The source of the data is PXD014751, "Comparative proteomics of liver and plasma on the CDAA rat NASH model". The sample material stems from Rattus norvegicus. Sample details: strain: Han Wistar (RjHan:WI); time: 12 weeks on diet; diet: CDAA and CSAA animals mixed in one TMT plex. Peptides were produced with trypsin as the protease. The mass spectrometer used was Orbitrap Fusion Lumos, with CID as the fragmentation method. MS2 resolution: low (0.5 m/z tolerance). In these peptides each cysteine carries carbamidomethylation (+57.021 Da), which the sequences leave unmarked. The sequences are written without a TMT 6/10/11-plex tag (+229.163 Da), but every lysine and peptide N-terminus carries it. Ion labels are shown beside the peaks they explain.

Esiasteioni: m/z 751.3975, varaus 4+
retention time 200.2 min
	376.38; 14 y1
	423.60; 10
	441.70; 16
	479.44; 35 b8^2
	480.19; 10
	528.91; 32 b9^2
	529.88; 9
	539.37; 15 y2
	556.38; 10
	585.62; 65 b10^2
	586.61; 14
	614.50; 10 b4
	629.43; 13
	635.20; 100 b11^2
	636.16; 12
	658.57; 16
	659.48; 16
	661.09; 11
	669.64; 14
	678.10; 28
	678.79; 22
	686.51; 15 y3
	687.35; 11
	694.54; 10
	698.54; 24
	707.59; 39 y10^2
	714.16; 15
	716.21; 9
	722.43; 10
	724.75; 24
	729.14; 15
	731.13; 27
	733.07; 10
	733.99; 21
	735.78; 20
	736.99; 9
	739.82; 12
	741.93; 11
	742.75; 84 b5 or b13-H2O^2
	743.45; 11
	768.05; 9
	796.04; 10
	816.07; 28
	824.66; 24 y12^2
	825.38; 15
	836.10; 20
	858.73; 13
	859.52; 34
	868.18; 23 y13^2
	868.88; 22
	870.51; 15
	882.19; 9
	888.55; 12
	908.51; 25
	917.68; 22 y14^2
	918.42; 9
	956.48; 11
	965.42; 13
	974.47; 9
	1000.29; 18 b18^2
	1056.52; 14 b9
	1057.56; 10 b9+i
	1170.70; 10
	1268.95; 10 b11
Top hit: ISALQSAGVIVSM[Oxidation]SPAQLGTCM[Oxidation]YK - firm
Modified residues: oxidation on M13 and oxidation on M22; Elemental formula: C124[13C]8H222N30[15N]2O40S3; Calculated monoisotopic mass: 3001.5692 Da; Matched intensity: 43%; Cleavages seen: 11 of 23; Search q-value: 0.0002; Source protein: Succinate--CoA ligase [ADP/GDP-forming] subunit alpha, mitochondrial (Suclg1, P13086); Protein positions: 315-338; Species: Rattus norvegicus; Order not shown by the fragments: I1-L4, Q5-G8, M13-S14, P15-L18, G19-C21